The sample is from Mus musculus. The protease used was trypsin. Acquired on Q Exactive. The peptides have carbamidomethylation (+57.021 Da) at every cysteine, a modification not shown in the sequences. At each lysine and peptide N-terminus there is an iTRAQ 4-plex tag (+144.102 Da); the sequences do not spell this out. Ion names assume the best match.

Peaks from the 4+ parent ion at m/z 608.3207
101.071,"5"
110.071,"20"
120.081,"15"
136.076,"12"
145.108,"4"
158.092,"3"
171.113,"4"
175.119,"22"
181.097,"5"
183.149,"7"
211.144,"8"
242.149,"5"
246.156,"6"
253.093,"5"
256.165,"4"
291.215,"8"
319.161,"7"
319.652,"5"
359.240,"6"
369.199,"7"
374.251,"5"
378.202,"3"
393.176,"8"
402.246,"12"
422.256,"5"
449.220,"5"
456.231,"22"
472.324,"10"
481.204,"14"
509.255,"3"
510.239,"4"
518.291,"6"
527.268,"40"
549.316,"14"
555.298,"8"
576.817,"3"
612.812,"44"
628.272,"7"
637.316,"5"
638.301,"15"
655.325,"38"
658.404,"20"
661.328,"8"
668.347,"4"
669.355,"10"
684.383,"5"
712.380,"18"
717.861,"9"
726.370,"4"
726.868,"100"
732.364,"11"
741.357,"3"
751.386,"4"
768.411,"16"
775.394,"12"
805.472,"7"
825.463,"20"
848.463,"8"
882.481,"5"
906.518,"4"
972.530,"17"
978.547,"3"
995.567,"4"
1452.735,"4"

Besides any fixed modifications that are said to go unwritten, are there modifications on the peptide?
No.

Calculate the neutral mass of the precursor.
A neutral mass of 2429.254 Da follows from (m/z − 1.00728) × 4.

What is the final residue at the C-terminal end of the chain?
The residue is arginine (R).

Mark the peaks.
* 175.119 = y1
* 369.199 = y3
* 456.231 = y4
* 527.268 = y5
* 655.325 = y6
* 768.411 = y7
* 978.547 = y9
* 246.156 = b1
* 402.246 = b3
* 549.316 = b4
* 712.380 = b5
* 825.463 = b6
* 972.530 = b7
* 555.298 = b8++
* 612.812 = b9++
* 669.355 = b10++
* 1452.735 = b11
* 726.868 = b11++
* 775.394 = b12++
* 158.092 = y1-NH3
* 509.255 = y5-H2O
* 510.239 = y5-NH3
* 637.316 = y6-H2O
* 638.301 = y6-NH3
* 319.161 = y6-H2O++
* 319.652 = y6-NH3++
* 751.386 = y7-NH3
* 717.861 = b11-H2O++
* 374.251 = a3
* 684.383 = a5
* 183.149 = int PL-CO
* 211.144 = int PL
* 242.149 = int LQ
* 253.093 = int HD
* 481.204 = int HDLD
* 101.071 = imm. Q
* 110.071 = imm. H
* 120.081 = imm. F
* 136.076 = imm. Y
* 145.108 = tag ion

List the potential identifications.
TGVFYLFHDLDPLLQASGHR (confidence 99%)

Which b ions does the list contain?
b1, b3, b4, b5, b6, b7, b8, b9, b10, b11 and b12.